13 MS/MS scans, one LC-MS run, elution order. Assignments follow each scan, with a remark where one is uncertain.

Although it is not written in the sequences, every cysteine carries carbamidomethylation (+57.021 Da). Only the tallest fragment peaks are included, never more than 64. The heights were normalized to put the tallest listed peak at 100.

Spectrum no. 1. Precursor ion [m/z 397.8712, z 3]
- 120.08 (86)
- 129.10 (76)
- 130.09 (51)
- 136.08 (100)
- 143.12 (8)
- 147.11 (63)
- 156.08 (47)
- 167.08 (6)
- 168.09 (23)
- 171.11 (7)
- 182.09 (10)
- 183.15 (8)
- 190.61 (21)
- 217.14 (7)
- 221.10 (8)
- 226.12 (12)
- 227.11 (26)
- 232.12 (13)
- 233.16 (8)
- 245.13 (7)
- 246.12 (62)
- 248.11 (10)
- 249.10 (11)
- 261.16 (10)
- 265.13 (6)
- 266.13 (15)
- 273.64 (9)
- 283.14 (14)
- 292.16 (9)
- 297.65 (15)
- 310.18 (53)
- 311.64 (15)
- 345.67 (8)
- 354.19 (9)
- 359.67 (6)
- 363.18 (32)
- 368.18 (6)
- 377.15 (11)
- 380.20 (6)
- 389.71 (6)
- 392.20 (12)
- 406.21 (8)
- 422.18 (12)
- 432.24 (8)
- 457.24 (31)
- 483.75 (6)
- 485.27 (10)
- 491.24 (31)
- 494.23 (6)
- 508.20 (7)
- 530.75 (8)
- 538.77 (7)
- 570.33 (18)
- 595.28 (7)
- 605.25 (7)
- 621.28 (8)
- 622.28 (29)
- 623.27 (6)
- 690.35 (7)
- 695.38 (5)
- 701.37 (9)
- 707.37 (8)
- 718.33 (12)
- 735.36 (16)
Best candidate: PQHQMLFYK (0.99)
Elemental formula: C56H82N14O13S | Calculated monoisotopic mass: 1190.5906 Da | Order not shown by the fragments: P1-Q2
Labelled peaks: [(136.08, "imm(Y)"), (120.08, "imm(F)"), (129.10, "y1-H2O"), (147.11, "y1"), (246.12, "b4^2"), (310.18, "y2"), (130.09, "y1-NH3"), (363.18, "b3"), (457.24, "y3"), (491.24, "b4"), (622.28, "b5"), (570.33, "y4"), (735.36, "b6"), (311.64, "b5^2"), (718.33, "b6-NH3"), (392.20, "parent-NH3^3"), (226.12, "b2"), (182.09, "b3^2"), (261.16, "LF internal"), (701.37, "y5"), (292.16, "y2-H2O"), (233.16, "LF-CO internal"), (605.25, "b5-NH3"), (245.13, "ML internal"), (217.14, "ML-CO internal"), (483.75, "y7^2"), (359.67, "b6-NH3^2"), (368.18, "b6^2")]

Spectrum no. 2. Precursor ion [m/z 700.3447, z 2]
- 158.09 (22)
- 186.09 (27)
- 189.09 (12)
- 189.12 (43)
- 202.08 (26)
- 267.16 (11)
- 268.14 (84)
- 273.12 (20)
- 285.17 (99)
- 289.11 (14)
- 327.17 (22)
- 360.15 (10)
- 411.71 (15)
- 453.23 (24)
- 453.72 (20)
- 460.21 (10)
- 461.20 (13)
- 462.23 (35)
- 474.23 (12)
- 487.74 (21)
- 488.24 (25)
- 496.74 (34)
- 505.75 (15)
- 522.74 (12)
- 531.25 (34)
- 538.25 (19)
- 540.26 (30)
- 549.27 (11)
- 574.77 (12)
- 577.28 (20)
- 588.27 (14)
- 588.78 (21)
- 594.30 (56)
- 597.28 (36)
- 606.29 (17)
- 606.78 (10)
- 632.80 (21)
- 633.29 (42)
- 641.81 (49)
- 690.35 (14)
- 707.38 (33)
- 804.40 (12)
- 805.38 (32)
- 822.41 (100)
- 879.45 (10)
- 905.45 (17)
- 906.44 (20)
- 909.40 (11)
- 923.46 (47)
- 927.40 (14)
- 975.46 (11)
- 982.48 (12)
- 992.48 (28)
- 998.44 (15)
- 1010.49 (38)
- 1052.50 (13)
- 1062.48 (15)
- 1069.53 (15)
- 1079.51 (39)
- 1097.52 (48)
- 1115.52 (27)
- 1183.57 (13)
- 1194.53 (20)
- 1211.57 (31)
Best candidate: QRPPDLDTSSNAV (0.99)
Elemental formula: C57H94N18O23 | Calculated monoisotopic mass: 1398.6739 Da | Order not shown by the fragments: Q1-R2, P3-D5
Labelled peaks: [(822.41, "b7"), (285.17, "b2"), (268.14, "b2-NH3"), (594.30, "b5"), (641.81, "b12^2"), (1097.52, "b10"), (923.46, "b8"), (189.12, "y2"), (633.29, "b12-NH3^2"), (1079.51, "b10-H2O"), (1010.49, "b9"), (597.28, "b11-H2O^2"), (462.23, "b8^2"), (496.74, "b9-H2O^2"), (707.38, "b6"), (805.38, "b7-NH3"), (1211.57, "b11"), (540.26, "b10-H2O^2"), (992.48, "b9-H2O"), (1115.52, "y11"), (186.09, "NA internal"), (202.08, "SN internal"), (453.23, "b8-H2O^2"), (158.09, "NA-CO internal"), (632.80, "b12-H2O^2"), (1194.53, "b11-NH3"), (577.28, "b5-NH3"), (273.12, "SNA internal"), (453.72, "b8-NH3^2"), (538.25, "PPDLD internal"), (905.45, "b8-H2O"), (606.29, "b11^2"), (1069.53, "a10"), (411.71, "b7^2"), (505.75, "b9^2"), (690.35, "b6-NH3"), (289.11, "SSN internal"), (1183.57, "a11"), (804.40, "b7-H2O"), (189.09, "TS internal"), (549.27, "b10^2"), (267.16, "b2-H2O"), (360.15, "SSNA internal"), (460.21, "y5-NH3")]

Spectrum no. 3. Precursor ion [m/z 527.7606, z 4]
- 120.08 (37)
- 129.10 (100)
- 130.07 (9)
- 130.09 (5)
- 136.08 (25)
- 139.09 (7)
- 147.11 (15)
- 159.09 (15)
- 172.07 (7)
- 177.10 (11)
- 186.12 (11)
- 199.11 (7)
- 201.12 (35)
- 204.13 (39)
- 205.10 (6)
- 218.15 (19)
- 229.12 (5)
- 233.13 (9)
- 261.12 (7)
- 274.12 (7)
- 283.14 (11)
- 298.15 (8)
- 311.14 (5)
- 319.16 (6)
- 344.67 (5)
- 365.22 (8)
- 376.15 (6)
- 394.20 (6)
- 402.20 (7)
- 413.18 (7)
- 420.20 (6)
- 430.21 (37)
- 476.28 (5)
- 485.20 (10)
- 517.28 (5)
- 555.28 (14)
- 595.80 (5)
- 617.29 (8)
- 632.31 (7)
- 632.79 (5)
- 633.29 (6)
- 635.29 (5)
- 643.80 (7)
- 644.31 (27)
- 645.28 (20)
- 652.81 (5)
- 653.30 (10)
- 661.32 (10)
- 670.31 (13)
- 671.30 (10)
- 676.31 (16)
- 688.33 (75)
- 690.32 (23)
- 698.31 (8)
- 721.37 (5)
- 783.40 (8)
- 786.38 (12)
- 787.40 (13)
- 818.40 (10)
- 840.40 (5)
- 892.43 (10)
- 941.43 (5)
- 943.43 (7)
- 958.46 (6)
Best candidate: unknown

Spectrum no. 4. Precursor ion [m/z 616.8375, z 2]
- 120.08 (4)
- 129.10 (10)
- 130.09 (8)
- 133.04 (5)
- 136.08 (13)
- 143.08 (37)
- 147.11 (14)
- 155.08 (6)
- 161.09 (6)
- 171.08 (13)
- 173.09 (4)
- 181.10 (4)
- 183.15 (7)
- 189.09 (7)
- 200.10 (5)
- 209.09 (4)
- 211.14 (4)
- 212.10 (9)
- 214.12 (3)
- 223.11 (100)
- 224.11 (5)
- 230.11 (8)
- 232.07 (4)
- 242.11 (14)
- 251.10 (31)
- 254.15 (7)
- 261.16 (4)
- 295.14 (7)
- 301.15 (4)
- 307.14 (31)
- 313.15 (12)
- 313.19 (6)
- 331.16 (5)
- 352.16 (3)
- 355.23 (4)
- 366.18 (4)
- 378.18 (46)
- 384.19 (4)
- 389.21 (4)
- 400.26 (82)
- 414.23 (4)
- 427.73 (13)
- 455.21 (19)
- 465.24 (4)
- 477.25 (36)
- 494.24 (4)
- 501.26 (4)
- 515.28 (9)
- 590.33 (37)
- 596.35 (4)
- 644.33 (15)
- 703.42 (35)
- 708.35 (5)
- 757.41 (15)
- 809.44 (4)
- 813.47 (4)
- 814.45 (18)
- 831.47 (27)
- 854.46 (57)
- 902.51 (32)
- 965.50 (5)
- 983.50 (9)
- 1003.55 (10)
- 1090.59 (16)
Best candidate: AASTAQLLVACK (0.99)
Elemental formula: C52H93N15O17S | Calculated monoisotopic mass: 1231.6595 Da | Order not shown by the fragments: none
Labelled peaks: [(378.18, "y3"), (143.08, "b2"), (590.33, "y5"), (477.25, "y4"), (703.42, "y6"), (902.51, "y8"), (307.14, "y2"), (831.47, "y7"), (814.45, "y7-NH3"), (1090.59, "y10"), (147.11, "y1"), (171.08, "ST-H2O internal"), (313.15, "b4-H2O"), (1003.55, "y9"), (129.10, "y1-H2O"), (212.10, "b3-H2O"), (130.09, "y1-NH3"), (230.11, "b3"), (189.09, "ST internal"), (313.19, "AQL internal"), (155.08, "TA-H2O internal"), (161.09, "ST-CO internal"), (133.04, "imm(C(cam))"), (200.10, "AQ internal"), (355.23, "QLL internal"), (301.15, "TAQ internal"), (173.09, "TA internal"), (414.23, "TAQL internal"), (232.07, "AC internal"), (384.19, "b5-H2O")]

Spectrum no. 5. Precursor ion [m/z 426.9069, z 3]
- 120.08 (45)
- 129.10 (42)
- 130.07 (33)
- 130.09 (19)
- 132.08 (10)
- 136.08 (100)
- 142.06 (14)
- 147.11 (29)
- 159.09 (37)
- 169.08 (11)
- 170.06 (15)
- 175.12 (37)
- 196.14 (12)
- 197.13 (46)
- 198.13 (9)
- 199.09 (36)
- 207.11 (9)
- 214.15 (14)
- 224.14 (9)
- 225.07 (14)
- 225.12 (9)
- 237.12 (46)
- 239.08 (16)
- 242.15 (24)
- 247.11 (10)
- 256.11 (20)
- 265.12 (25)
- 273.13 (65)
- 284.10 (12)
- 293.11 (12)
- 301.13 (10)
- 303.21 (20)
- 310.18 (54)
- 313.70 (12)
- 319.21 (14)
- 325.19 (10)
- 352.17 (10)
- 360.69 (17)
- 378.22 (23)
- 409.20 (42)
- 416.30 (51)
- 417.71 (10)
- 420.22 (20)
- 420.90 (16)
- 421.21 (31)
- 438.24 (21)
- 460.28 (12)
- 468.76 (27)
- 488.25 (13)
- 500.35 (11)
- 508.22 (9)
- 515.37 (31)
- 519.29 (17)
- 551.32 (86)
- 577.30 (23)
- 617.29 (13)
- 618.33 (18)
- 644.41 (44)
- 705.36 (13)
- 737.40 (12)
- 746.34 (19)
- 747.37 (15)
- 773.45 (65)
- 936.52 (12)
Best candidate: QLTYEEVLKR (0.99)
Elemental formula: C57H95N15O18 | Calculated monoisotopic mass: 1277.6980 Da | Order not shown by the fragments: Q1-L2
Labelled peaks: [(136.08, "imm(Y)"), (773.45, "y6"), (416.30, "y3"), (644.41, "y5"), (175.12, "y1"), (515.37, "y4"), (468.76, "y7^2"), (242.15, "b2"), (378.22, "y6-H2O^2"), (303.21, "y2"), (746.34, "b6-H2O"), (519.29, "y8^2"), (420.90, "parent-H2O^3"), (214.15, "a2"), (617.29, "b5-H2O"), (488.25, "b4-H2O"), (936.52, "y7"), (313.70, "y5-H2O^2"), (325.19, "b3-H2O"), (224.14, "b2-H2O"), (225.12, "b2-NH3")]

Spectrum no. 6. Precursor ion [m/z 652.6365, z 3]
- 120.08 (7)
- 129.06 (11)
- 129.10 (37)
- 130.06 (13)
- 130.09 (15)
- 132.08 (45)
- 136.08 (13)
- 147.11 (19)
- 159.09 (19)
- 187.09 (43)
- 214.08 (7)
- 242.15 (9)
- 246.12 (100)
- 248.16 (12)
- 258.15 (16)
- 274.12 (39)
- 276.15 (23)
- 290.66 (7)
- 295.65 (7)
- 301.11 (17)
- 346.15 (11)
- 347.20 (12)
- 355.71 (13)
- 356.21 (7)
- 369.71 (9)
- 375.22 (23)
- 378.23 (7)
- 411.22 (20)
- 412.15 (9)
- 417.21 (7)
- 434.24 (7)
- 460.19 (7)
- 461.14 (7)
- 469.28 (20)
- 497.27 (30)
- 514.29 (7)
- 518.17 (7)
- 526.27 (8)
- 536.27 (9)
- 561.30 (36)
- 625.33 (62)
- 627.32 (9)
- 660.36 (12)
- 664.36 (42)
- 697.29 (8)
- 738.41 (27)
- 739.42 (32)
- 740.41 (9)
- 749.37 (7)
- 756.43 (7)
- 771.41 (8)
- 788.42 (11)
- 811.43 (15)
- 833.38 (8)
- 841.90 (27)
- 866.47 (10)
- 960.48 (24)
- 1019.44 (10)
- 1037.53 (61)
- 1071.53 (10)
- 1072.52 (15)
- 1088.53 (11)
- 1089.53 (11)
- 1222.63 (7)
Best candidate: SWGENCGKPEFPGVYTK (0.99)
Elemental formula: C88H126N22O27S | Calculated monoisotopic mass: 1954.8883 Da | Order not shown by the fragments: S1-W2, G3-E4, N5-C6, G7-K8, P9-E10, P12-V14
Labelled peaks: [(246.12, "a2"), (1037.53, "y9"), (664.36, "y6"), (274.12, "b2"), (129.10, "y1-H2O"), (841.90, "y15^2"), (411.22, "y3"), (159.09, "imm(W)"), (147.11, "y1"), (301.11, "GEN internal"), (811.43, "y7"), (130.09, "y1-NH3"), (136.08, "imm(Y)"), (248.16, "y2"), (833.38, "y15-NH3^2"), (460.19, "b4"), (120.08, "imm(F)"), (417.21, "PGVY internal"), (1222.63, "y11")]

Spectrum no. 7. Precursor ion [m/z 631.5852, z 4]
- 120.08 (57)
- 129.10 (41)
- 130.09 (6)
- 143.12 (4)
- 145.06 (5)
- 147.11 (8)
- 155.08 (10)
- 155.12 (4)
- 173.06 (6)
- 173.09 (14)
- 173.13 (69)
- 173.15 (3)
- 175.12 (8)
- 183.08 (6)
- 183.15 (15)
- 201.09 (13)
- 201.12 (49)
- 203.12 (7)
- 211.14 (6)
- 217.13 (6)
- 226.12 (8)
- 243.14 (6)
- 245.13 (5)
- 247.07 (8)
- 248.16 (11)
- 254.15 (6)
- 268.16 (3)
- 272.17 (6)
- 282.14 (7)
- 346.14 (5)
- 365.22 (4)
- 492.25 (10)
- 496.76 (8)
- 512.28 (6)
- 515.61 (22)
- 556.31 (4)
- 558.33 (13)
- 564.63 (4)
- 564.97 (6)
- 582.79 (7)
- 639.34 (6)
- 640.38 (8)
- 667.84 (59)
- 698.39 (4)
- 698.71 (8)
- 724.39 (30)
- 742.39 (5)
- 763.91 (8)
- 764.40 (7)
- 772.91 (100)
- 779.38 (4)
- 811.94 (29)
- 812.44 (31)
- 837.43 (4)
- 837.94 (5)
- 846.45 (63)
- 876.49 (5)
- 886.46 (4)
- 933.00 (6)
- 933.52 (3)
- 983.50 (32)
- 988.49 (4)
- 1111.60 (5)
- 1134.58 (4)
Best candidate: EAVMDINKPGPLFKPEN(-17.03)GLLETK (0.35)
Labelled peaks: [(120.08, "imm(F)"), (129.10, "y1-H2O"), (983.50, "y9"), (812.44, "y15^2 M+1"), (811.94, "y15^2"), (173.09, "a2"), (201.09, "b2"), (248.16, "y2"), (492.25, "y9^2"), (640.38, "PGPLFK internal"), (147.11, "y1"), (282.14, "b3-H2O"), (933.00, "y17^2"), (183.08, "b2-H2O"), (130.09, "y1-NH3"), (1111.60, "y10"), (346.14, "VMD internal"), (556.31, "y10^2"), (365.22, "PGPL internal"), (1134.58, "b11-H2O"), (698.39, "y19^3"), (886.46, "y8"), (268.16, "GPL internal")]

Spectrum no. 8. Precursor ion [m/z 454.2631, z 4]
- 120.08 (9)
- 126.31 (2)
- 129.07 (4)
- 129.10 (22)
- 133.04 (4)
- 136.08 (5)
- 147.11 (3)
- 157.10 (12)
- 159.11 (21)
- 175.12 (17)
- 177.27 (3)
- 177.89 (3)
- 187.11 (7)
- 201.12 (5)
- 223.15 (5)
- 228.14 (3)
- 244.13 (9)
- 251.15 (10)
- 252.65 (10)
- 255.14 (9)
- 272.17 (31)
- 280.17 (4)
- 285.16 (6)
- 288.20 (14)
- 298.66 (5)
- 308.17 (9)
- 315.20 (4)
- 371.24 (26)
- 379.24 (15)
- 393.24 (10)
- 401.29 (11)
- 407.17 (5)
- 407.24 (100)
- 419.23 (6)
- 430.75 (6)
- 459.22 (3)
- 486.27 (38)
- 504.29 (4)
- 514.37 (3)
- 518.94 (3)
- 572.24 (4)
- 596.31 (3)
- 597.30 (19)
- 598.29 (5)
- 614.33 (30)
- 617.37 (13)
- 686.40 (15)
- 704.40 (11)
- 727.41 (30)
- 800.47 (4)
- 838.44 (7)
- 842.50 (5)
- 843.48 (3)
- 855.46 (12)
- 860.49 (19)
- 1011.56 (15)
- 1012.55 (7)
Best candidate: HLGVPLSVGVQLQDVPR (0.99)
Elemental formula: C81H136N24O23 | Calculated monoisotopic mass: 1813.0210 Da | Order not shown by the fragments: H1-L2
Labelled peaks: [(407.24, "b4"), (486.27, "y4"), (272.17, "y2"), (614.33, "y5"), (727.41, "y6"), (371.24, "y3"), (129.10, "GV-CO internal"), (159.11, "SV-CO internal"), (597.30, "y5-NH3"), (860.49, "b9"), (175.12, "y1"), (1011.56, "y9"), (686.40, "b7-H2O"), (379.24, "a4"), (617.37, "b6"), (855.46, "y7"), (157.10, "GV internal"), (704.40, "b7"), (252.65, "b5^2"), (251.15, "b2"), (393.24, "b8-H2O^2"), (255.14, "y2-NH3"), (244.13, "SVG internal"), (308.17, "b3"), (838.44, "y7-NH3"), (187.11, "SV internal"), (419.23, "y7-H2O^2"), (285.16, "GVQ internal"), (430.75, "b9^2"), (201.12, "LS internal"), (842.50, "b9-H2O"), (298.66, "y5-H2O^2"), (223.15, "a2"), (504.29, "b5"), (596.31, "y5-H2O")]

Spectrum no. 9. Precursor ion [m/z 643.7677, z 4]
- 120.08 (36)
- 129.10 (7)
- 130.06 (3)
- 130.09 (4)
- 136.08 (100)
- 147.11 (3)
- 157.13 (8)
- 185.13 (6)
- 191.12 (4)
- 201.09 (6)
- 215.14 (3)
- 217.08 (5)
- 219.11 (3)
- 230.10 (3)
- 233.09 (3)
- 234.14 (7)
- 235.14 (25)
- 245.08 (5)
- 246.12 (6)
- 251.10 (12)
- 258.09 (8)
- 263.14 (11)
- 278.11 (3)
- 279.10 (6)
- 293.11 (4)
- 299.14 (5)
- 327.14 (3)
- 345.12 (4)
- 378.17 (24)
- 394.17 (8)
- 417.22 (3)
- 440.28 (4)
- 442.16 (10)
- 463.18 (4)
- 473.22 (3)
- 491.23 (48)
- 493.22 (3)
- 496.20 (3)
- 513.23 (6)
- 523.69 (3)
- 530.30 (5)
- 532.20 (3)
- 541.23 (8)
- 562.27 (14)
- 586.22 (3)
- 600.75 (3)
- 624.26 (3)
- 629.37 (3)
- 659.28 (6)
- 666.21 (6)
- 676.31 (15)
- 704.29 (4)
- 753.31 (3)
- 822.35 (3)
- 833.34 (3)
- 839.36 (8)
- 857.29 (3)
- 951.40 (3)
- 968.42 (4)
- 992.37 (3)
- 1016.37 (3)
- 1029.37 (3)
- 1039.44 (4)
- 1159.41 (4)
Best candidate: VYDYYETDEFAIAEYNAPCSK with an aluminium ion in place of three protons (+23.958 Da) (unlocalised) (0.90)
Labelled peaks: [(136.08, "imm(Y)"), (491.23, "y4"), (120.08, "imm(F)"), (235.14, "a2"), (378.17, "b3"), (676.31, "y6"), (562.27, "y5"), (251.10, "YD-CO internal"), (263.14, "b2"), (442.16, "YDY internal"), (394.17, "y3"), (157.13, "AI-CO internal"), (541.23, "b4"), (839.36, "y7"), (258.09, "PC internal"), (234.14, "y2"), (129.10, "y1-H2O"), (246.12, "y4^2"), (659.28, "y6-NH3"), (279.10, "YD internal"), (513.23, "a4"), (185.13, "AI internal"), (245.08, "DE internal"), (299.14, "YY-CO internal"), (217.08, "TD internal"), (345.12, "PCS internal"), (293.11, "YE internal"), (130.09, "y1-NH3"), (704.29, "b5"), (463.18, "DEFA internal"), (191.12, "FA-CO internal"), (624.26, "y11^2"), (147.11, "y1"), (219.11, "FA internal"), (473.22, "y4-H2O"), (532.20, "y9^2"), (230.10, "PC-CO internal"), (523.69, "y9-NH3^2"), (327.14, "YY internal"), (992.37, "y8"), (278.11, "YN internal"), (822.35, "y7-NH3"), (833.34, "b6"), (753.31, "y13-H2O^2")]

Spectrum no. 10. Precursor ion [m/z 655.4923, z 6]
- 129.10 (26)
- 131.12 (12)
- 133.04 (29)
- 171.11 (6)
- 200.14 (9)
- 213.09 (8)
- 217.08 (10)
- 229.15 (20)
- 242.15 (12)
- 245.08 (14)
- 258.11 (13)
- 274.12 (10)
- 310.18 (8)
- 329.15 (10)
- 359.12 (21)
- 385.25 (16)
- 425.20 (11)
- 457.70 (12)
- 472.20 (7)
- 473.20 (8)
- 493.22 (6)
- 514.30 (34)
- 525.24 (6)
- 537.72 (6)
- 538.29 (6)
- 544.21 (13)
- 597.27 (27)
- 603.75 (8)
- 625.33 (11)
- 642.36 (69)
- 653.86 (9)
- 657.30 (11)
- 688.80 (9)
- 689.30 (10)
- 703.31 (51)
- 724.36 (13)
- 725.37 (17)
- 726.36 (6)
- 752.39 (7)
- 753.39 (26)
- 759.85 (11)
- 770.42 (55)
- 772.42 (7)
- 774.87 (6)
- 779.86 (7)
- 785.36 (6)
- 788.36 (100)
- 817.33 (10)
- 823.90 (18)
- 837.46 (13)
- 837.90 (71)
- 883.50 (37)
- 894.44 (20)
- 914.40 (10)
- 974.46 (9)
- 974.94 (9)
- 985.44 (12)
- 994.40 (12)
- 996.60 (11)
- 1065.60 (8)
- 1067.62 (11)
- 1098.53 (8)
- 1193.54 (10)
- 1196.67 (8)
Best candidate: KAPDAGGCLHADPDLGVLCPTGCQLQEALLQQERPI (0.90)
Elemental formula: C166H271N49O55S3 | Calculated monoisotopic mass: 3926.9077 Da | Order not shown by the fragments: K1-A2, P3-D12, P13-D14, P20-Q26, A28-L29, P35-I36
Labelled peaks: [(788.36, "b16^2"), (837.90, "b17^2"), (642.36, "y5"), (770.42, "y6"), (703.31, "b14^2"), (883.50, "y7"), (514.30, "y4"), (133.04, "imm(C(cam))"), (597.27, "b12^2"), (753.39, "y6-NH3"), (894.44, "b18^2"), (229.15, "y2"), (385.25, "y3"), (258.11, "QE internal"), (544.21, "PTGCQ internal"), (242.15, "QL internal"), (657.30, "PTGCQL internal"), (1067.62, "y9"), (759.85, "b15^2"), (625.33, "y5-NH3"), (329.15, "QEA internal"), (1193.54, "b12"), (274.12, "CL internal"), (974.46, "b19^2"), (200.14, "b2"), (653.86, "y11-H2O^2"), (213.09, "PD internal"), (1196.67, "y10"), (171.11, "LG internal")]

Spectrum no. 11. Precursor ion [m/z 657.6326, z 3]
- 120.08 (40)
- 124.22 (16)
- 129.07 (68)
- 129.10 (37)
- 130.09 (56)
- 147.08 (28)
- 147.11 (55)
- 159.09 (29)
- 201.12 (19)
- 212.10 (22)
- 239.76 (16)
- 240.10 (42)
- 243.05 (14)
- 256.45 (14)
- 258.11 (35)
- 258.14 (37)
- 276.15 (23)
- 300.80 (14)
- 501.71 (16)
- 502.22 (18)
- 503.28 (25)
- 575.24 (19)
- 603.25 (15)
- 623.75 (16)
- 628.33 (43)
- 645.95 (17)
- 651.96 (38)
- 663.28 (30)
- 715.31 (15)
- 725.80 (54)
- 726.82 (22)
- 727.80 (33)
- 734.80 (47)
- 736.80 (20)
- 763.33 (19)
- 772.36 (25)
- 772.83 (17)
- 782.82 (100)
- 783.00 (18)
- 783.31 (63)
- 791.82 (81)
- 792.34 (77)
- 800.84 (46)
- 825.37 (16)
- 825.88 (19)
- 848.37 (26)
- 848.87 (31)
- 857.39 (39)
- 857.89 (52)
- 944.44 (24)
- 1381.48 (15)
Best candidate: EQLGPVTQEFWDNLEK and a calcium ion in place of two protons (+37.947 Da), position not fixed by the fragments (0.40)
Labelled peaks: [(792.34, "y13-NH3^2"), (130.09, "y1-NH3"), (147.11, "y1"), (857.89, "y14^2 M+1"), (800.84, "y13^2"), (240.10, "b2-H2O"), (120.08, "imm(F)"), (857.39, "y14^2"), (651.96, "parent-NH3^3"), (129.10, "y1-H2O"), (258.14, "y2-H2O"), (258.11, "b2"), (848.87, "y14-NH3^2"), (159.09, "imm(W)"), (772.36, "y12^2"), (503.28, "y4"), (276.15, "y2"), (763.33, "y12-H2O^2"), (623.75, "y9^2"), (715.31, "y11-NH3^2")]

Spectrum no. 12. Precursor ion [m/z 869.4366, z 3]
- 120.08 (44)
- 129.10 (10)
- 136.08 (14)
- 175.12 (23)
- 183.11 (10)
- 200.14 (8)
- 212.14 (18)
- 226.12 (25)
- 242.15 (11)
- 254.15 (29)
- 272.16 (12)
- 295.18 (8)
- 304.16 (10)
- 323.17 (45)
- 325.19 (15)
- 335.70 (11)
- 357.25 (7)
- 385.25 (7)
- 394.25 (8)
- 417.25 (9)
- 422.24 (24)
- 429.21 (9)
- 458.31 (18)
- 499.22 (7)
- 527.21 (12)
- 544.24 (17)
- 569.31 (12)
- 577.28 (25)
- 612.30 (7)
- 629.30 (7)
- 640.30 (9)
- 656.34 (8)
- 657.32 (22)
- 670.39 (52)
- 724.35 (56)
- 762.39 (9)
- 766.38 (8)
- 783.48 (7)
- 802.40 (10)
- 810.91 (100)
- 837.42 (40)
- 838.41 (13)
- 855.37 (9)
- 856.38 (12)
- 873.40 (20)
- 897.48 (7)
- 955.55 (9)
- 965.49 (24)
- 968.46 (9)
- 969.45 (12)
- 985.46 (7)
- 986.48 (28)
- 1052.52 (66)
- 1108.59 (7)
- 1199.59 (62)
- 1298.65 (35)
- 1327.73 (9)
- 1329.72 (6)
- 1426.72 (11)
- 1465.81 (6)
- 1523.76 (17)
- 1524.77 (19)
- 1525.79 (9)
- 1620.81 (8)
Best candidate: LDSNNISELPPQVFSQLFCLER (0.99)
Elemental formula: C115H180N30O37S | Calculated monoisotopic mass: 2605.2846 Da | Order not shown by the fragments: L1-N5, S7-E8
Labelled peaks: [(810.91, "y13^2"), (1052.52, "y8"), (1199.59, "y9"), (724.35, "y5"), (323.17, "PPQ internal"), (120.08, "imm(F)"), (837.42, "y6"), (1298.65, "y10"), (986.48, "b9"), (577.28, "y4"), (226.12, "PQ internal"), (422.24, "PPQV internal"), (965.49, "y7"), (175.12, "y1"), (657.32, "b6"), (873.40, "b8"), (1524.77, "y12 M+1"), (544.24, "b5"), (1523.76, "y12"), (325.19, "PQV internal"), (856.38, "b8-NH3"), (569.31, "PPQVF internal"), (969.45, "b9-NH3"), (527.21, "b5-NH3"), (1426.72, "y11"), (242.15, "QL internal"), (304.16, "y2"), (802.40, "y13-NH3^2"), (429.21, "SNNI internal"), (417.25, "y3"), (762.39, "y12^2"), (855.37, "b8-H2O"), (968.46, "b9-H2O"), (640.30, "b6-NH3"), (1620.81, "y13")]

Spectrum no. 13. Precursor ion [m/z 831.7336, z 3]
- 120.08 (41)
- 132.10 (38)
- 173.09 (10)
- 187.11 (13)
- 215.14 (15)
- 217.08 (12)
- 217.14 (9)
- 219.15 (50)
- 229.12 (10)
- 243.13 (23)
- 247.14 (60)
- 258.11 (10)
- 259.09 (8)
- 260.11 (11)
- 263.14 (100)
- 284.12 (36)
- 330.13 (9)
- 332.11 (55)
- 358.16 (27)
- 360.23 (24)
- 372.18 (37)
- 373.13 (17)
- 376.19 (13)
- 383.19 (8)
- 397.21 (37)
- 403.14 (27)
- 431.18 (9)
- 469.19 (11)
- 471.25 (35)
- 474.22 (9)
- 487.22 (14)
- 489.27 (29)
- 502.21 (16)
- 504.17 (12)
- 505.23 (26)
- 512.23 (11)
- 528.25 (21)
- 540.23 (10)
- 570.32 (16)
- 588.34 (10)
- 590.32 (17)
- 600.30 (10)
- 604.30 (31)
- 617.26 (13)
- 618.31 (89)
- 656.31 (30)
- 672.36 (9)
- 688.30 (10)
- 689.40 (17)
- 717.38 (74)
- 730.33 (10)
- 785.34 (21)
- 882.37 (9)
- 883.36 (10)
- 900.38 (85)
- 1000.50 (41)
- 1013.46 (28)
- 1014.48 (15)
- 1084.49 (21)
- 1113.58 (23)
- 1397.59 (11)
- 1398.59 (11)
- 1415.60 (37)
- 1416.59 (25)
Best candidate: FVIEEVPGELMQEDLATDDVML (0.90)
Elemental formula: C109H173N23O39S2 | Calculated monoisotopic mass: 2492.1702 Da | Order not shown by the fragments: F1-V2, P7-E9, M11-V20
Labelled peaks: [(263.14, "y2"), (618.31, "b5"), (717.38, "b6"), (247.14, "b2"), (332.11, "TDD internal"), (219.15, "a2"), (1000.50, "b9"), (120.08, "imm(F)"), (132.10, "y1"), (372.18, "IEE internal"), (397.21, "PGEL internal"), (284.12, "PGE internal"), (471.25, "VIEE internal"), (656.31, "PGELMQ internal"), (489.27, "b4"), (358.16, "EEV internal"), (360.23, "b3"), (1113.58, "b10"), (528.25, "PGELM internal"), (590.32, "a5"), (504.17, "MQED internal"), (600.30, "b5-H2O"), (330.13, "DDV internal"), (431.18, "TDDV internal"), (383.19, "EVPG internal")]

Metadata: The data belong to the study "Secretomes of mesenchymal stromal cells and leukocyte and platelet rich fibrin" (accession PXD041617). The sample analysed here came from Homo sapiens. Sample details: material: L-PRF conditioned medium; extract: conditioned medium, 3 kDa ultrafiltration. Peptides were produced with trypsin as the protease. The measurements used LTQ Orbitrap Elite as the mass spectrometer and HCD for fragmentation.